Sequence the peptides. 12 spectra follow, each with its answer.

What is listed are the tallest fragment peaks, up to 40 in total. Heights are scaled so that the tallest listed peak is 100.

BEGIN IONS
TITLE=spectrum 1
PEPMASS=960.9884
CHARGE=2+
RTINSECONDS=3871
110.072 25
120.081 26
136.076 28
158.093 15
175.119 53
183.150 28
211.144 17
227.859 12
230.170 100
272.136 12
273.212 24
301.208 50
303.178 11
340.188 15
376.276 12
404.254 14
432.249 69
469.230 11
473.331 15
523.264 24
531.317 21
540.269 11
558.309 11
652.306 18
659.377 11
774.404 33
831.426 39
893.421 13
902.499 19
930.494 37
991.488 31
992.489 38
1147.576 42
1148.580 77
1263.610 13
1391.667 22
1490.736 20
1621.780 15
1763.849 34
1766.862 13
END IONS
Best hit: (tmt)-AMVQDGVPIEEAYNR
Confidence: 99%
Calculated monoisotopic mass: 1919.9614 Da; Error: +0.4 ppm; Bond coverage: 10 of 14; Organism: Drosophila melanogaster; Precursor neutral mass: 1919.962 Da
Explained peaks: 136.076 = Y immonium, 158.093 = y1-NH3, 175.119 = y1, 183.150 = PI-CO internal, 211.144 = PI internal, 230.170 = tag ion, 272.136 = y2-NH3, 273.212 = a1, 301.208 = b1, 340.188 = PIE internal, 404.254 = a2, 432.249 = b2, 469.230 = PIEE internal, 523.264 = y4, 531.317 = b3, 540.269 = PIEEA internal, 652.306 = y5, 659.377 = b4, 774.404 = b5, 831.426 = b6, 902.499 = a7, 930.494 = b7, 991.488 = y8, 992.489 = y8 iso1, 1147.576 = y10

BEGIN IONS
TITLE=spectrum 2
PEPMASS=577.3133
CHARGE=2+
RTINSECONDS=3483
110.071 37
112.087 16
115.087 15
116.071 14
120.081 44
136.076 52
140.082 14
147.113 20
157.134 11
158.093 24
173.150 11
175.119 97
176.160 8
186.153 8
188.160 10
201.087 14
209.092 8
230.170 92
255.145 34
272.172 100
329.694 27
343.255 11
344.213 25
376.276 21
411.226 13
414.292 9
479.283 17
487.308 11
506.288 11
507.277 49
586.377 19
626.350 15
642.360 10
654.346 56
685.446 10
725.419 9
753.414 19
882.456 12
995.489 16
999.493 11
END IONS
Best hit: (tmt)-NYFVEPR
Confidence: 99%
Calculated monoisotopic mass: 1152.6130 Da; Error: -0.9 ppm; Bond coverage: 6 of 6; Organism: Drosophila melanogaster; Precursor neutral mass: 1152.612 Da
Explained peaks: 112.087 = R-NH3 immonium, 120.081 = F immonium, 136.076 = Y immonium, 158.093 = y1-NH3, 175.119 = y1, 230.170 = tag ion, 255.145 = y2-NH3, 272.172 = y2, 344.213 = b1, 479.283 = a2, 507.277 = b2, 626.350 = a3, 654.346 = b3, 725.419 = a4, 753.414 = b4, 882.456 = b5

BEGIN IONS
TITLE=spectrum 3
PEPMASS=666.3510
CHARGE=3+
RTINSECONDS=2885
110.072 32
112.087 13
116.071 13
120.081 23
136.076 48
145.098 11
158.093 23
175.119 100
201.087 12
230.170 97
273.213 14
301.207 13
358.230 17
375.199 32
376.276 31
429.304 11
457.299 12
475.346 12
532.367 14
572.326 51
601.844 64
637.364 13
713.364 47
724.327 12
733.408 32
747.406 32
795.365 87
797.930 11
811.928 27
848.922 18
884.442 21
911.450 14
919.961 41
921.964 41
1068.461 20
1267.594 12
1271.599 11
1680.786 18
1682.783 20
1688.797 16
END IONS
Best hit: (tmt)-AGVDK(tmt)GTDAGYEAER
Confidence: 99%
Calculated monoisotopic mass: 1996.0267 Da; Error: +2.2 ppm; Bond coverage: 10 of 14; Organism: Drosophila melanogaster; Precursor neutral mass: 1996.031 Da
Explained peaks: 112.087 = R-NH3 immonium, 136.076 = Y immonium, 158.093 = y1-NH3, 175.119 = y1, 201.087 = EA internal, 230.170 = tag ion, 273.213 = a1, 301.207 = b1, 358.230 = b2, 375.199 = y3, 429.304 = a3, 457.299 = b3, 572.326 = b4, 601.844 = b8^2+, 637.364 = b9^2+, 713.364 = y11^2+, 724.327 = y6, 747.406 = b11^2+, 795.365 = y7, 811.928 = b12^2+, 848.922 = y14^2+, 1068.461 = y10

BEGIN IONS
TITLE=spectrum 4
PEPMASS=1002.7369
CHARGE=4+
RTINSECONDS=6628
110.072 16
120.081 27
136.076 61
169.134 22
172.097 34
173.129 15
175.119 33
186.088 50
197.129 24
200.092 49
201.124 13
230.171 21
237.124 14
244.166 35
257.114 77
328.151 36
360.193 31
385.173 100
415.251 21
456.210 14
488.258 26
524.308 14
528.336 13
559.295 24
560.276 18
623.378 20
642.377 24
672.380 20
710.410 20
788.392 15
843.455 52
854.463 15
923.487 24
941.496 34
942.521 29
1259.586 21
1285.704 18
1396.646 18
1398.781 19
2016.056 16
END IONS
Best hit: (tmt)-FFVSSGSVTVNEDSSVQVLAEEAHNIEDIDANEAR
Confidence: 90%
Calculated monoisotopic mass: 4006.9235 Da; Error: -1.2 ppm; Bond coverage: 10 of 34; Organism: Drosophila melanogaster; Precursor neutral mass: 4006.918 Da
Explained peaks: 110.072 = H immonium, 120.081 = F immonium, 175.119 = y1, 230.171 = tag ion, 524.308 = b2, 560.276 = y5, 623.378 = b3, 710.410 = b4, 788.392 = y7, 854.463 = b6, 923.487 = b7-H2O, 941.496 = b7, 1259.586 = y11, 1396.646 = y12

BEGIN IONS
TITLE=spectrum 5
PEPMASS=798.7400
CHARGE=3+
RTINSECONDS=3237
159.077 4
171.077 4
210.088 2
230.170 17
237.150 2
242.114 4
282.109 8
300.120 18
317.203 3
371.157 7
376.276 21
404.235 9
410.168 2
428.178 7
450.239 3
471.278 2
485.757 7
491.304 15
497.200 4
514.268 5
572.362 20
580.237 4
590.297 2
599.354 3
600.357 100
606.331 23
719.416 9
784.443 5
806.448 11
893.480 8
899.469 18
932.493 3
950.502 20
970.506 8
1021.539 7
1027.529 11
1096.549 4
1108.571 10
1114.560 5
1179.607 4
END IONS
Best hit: (tmt)-SSPVPSDAGSTASAGSSIDDK(tmt)
Confidence: 99%
Calculated monoisotopic mass: 2393.1964 Da; Error: +0.8 ppm; Bond coverage: 18 of 20; Precursor neutral mass: 2393.198 Da
Explained peaks: 159.077 = AS internal, 230.170 = tag ion, 237.150 = y2-H2O^2+, 282.109 = PSD-H2O internal, 300.120 = PSD internal, 317.203 = b1, 371.157 = PSDA internal, 376.276 = y1, 404.235 = b2, 428.178 = PSDAG internal, 491.304 = y2, 572.362 = a4, 600.357 = b4, 606.331 = y3, 719.416 = y4, 784.443 = b6, 806.448 = y5, 893.480 = y6, 899.469 = b7, 932.493 = y7-H2O, 950.502 = y7, 970.506 = b8, 1021.539 = y8, 1027.529 = b9, 1096.549 = b10-H2O, 1108.571 = y9, 1114.560 = b10, 1179.607 = y10

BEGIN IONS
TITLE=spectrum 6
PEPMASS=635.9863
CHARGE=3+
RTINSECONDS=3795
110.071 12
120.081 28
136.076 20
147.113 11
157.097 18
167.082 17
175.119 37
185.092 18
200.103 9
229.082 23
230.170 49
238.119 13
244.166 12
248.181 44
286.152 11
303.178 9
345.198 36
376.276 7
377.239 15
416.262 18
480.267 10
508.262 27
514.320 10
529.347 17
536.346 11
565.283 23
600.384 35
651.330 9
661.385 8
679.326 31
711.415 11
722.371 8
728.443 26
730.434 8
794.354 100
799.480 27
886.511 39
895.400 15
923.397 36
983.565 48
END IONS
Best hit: (tmt)-DYGNDEPSAQALLQR
Confidence: 99%
Calculated monoisotopic mass: 1904.9431 Da; Error: -3.2 ppm; Bond coverage: 14 of 14; Organism: Drosophila melanogaster; Precursor neutral mass: 1904.937 Da
Explained peaks: 136.076 = Y immonium, 157.097 = PS-CO internal, 167.082 = PS-H2O internal, 175.119 = y1, 185.092 = PS internal, 200.103 = AQ internal, 230.170 = tag ion, 286.152 = y2-NH3, 303.178 = y2, 345.198 = b1, 416.262 = y3, 480.267 = a2, 508.262 = b2, 529.347 = y4, 565.283 = b3, 600.384 = y5, 651.330 = a4, 679.326 = b4, 711.415 = y6-NH3, 728.443 = y6, 794.354 = b5, 799.480 = y7, 886.511 = y8, 895.400 = a6, 923.397 = b6, 983.565 = y9

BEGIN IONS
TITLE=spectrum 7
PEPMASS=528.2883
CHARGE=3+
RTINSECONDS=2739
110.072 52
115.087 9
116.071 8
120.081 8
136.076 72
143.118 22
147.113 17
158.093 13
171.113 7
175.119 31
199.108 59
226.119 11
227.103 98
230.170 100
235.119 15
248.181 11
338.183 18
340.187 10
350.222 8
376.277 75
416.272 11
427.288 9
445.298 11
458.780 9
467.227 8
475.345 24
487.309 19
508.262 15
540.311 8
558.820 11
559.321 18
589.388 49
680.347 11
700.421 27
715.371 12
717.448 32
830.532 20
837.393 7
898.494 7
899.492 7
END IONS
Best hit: (tmt)-AK(tmt)VEDDEYR
Confidence: 90%
Calculated monoisotopic mass: 1581.8404 Da; Error: +1.7 ppm; Bond coverage: 3 of 8; Organism: Drosophila melanogaster; Precursor neutral mass: 1581.843 Da
Explained peaks: 136.076 = Y immonium, 158.093 = y1-NH3, 175.119 = y1, 230.170 = tag ion, 338.183 = y2, 467.227 = y3, 558.820 = b6^2+

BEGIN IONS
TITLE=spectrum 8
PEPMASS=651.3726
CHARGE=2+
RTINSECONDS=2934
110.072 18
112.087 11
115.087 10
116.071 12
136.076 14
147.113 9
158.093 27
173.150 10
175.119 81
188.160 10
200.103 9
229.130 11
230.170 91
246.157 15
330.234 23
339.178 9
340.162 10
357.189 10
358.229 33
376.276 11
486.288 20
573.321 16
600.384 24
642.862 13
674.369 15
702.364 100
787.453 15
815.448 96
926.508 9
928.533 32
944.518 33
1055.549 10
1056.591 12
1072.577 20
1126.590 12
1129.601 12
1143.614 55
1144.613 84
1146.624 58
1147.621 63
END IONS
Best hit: (tmt)-QQSELIQAR
Confidence: 99%
Calculated monoisotopic mass: 1300.7302 Da; Error: +0.3 ppm; Bond coverage: 8 of 8; Organism: Drosophila melanogaster; Precursor neutral mass: 1300.731 Da
Explained peaks: 112.087 = R-NH3 immonium, 158.093 = y1-NH3, 175.119 = y1, 200.103 = QA internal, 229.130 = y2-NH3, 230.170 = tag ion, 246.157 = y2, 330.234 = a1, 357.189 = y3-NH3, 358.229 = b1, 486.288 = b2, 573.321 = b3, 600.384 = y5, 642.862 = precursor-NH3^2+, 674.369 = a4, 702.364 = b4, 787.453 = a5, 815.448 = b5, 926.508 = y8-H2O, 928.533 = b6, 944.518 = y8, 1056.591 = b7

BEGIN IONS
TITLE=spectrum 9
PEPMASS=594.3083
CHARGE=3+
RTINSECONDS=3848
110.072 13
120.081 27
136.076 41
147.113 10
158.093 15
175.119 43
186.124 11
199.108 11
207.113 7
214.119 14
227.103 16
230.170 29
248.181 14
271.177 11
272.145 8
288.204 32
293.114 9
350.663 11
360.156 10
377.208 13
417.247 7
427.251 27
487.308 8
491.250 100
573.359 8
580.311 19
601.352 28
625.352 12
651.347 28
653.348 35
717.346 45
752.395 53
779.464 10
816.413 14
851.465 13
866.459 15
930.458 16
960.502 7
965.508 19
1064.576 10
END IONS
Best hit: (tmt)-M(ox)NPEVNVTAYELR
Confidence: 99%
Calculated monoisotopic mass: 1779.9028 Da; Error: +0.1 ppm; Bond coverage: 11 of 12; Organism: Drosophila melanogaster; Precursor neutral mass: 1779.903 Da
Explained peaks: 136.076 = Y immonium, 158.093 = y1-NH3, 175.119 = y1, 186.124 = VN-CO internal, 199.108 = PE-CO internal, 214.119 = VN internal, 227.103 = PE internal, 230.170 = tag ion, 271.177 = y2-NH3, 288.204 = y2, 293.114 = YE internal, 377.208 = b1, 417.247 = y3, 427.251 = b2-CH4SO, 491.250 = b2, 580.311 = y4, 651.347 = y5, 653.348 = b4-CH4SO, 717.346 = b4, 752.395 = y6, 816.413 = b5, 851.465 = y7, 866.459 = b6-CH4SO, 930.458 = b6, 965.508 = y8, 1064.576 = y9

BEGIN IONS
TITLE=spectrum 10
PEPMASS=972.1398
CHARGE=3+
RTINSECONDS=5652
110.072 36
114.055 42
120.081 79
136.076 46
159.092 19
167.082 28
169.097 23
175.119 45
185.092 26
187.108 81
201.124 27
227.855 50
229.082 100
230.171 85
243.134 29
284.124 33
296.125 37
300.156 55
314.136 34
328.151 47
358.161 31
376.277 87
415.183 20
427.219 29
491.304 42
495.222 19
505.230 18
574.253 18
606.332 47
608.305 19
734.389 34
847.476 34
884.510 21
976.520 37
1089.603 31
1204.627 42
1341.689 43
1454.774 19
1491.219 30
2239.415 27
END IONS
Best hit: (ac)-ADVSDPSELFDLELHDLELQDDK(tmt)
Confidence: 99%
Calculated monoisotopic mass: 2913.3970 Da; Error: +0.2 ppm; Bond coverage: 14 of 22; Organism: Drosophila melanogaster; Precursor neutral mass: 2913.398 Da
Explained peaks: 110.072 = H immonium, 114.055 = b1, 120.081 = F immonium, 167.082 = PS-H2O internal, 169.097 = VS-H2O internal, 185.092 = PS internal, 187.108 = VS internal, 229.082 = b2, 230.171 = tag ion, 243.134 = EL internal, 296.125 = PSE-H2O internal, 300.156 = a3, 314.136 = PSE internal, 328.151 = b3, 358.161 = DLE internal, 376.277 = y1, 415.183 = b4, 427.219 = PSEL internal, 491.304 = y2, 495.222 = ELHD internal, 505.230 = ELFD internal, 606.332 = y3, 734.389 = y4, 847.476 = y5, 976.520 = y6, 1089.603 = y7, 1204.627 = y8, 1341.689 = y9, 1454.774 = y10

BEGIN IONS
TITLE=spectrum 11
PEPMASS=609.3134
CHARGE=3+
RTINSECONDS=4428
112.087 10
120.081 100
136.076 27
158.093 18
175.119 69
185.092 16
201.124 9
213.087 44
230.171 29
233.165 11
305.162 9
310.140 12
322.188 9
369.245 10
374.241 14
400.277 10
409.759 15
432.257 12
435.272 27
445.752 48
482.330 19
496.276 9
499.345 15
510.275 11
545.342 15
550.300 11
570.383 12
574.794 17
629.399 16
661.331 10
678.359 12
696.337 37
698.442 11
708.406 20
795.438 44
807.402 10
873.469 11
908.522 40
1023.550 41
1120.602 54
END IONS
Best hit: (tmt)-RLFEDEEQDLFR
Confidence: 99%
Calculated monoisotopic mass: 1824.9209 Da; Error: -1.4 ppm; Bond coverage: 7 of 11; Organism: Drosophila melanogaster; Precursor neutral mass: 1824.918 Da
Explained peaks: 112.087 = R-NH3 immonium, 120.081 = F immonium, 158.093 = y1-NH3, 175.119 = y1, 230.171 = tag ion, 305.162 = y2-NH3, 322.188 = y2, 435.272 = y3, 445.752 = b5^2+, 482.330 = b2-NH3, 510.275 = b6^2+, 550.300 = y4, 574.794 = b7^2+, 629.399 = b3-NH3, 661.331 = y5-NH3, 678.359 = y5, 696.337 = b9^2+, 807.402 = y6, 873.469 = b5-NH3

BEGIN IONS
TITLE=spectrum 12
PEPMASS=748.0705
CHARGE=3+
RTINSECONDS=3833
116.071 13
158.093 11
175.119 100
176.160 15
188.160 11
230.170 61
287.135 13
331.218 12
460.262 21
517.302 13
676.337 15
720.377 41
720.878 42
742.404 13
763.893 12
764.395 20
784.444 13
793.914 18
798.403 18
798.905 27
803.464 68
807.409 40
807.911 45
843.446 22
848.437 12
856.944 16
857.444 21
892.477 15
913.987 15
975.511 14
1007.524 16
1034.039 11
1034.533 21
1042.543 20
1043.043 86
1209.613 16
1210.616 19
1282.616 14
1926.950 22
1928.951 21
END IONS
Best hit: (tmt)-TESEK(tmt)SFGDSSVLLER
Confidence: 99%
Calculated monoisotopic mass: 2241.1894 Da; Error: +0.1 ppm; Bond coverage: 10 of 15; Organism: Drosophila melanogaster; Precursor neutral mass: 2241.190 Da
Explained peaks: 158.093 = y1-NH3, 175.119 = y1, 230.170 = tag ion, 287.135 = y2-NH3, 331.218 = b1, 460.262 = b2, 517.302 = b5^2+, 676.337 = b4, 720.377 = b9^2+, 720.878 = b9^2+ iso1, 742.404 = precursor-NH3^3+, 763.893 = b10^2+, 764.395 = b10^2+ iso1, 798.403 = b11-H2O^2+, 798.905 = b11-H2O^2+ iso1, 803.464 = y7, 807.409 = b11^2+, 807.911 = b11^2+ iso1, 848.437 = b12-NH3^2+, 856.944 = b12^2+, 857.444 = b12^2+ iso1, 975.511 = y9, 1209.613 = y11, 1210.616 = y11 iso1

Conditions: The sample was obtained from Drosophila melanogaster. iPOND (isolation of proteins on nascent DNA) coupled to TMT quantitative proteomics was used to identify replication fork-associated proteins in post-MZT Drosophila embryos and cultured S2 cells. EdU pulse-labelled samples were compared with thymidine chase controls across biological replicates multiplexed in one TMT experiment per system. EdU pulse (about 10 min) or thymidine chase (30 min), formaldehyde fixation, click biotinylation, streptavidin capture; trypsin digestion, TMT10plex labelling, MudPIT LC-MS/MS on Exploris 480 (embryos) or Q Exactive HF (S2 cells), Proteome Discoverer search results. Sample conditions: extract: iPOND streptavidin pull-down of EdU-labelled nascent chromatin; multiplexed conditions: EdU pulse and thymidine chase replicates. The protein sample was treated with trypsin for digestion. Method used for fragmentation: HCD.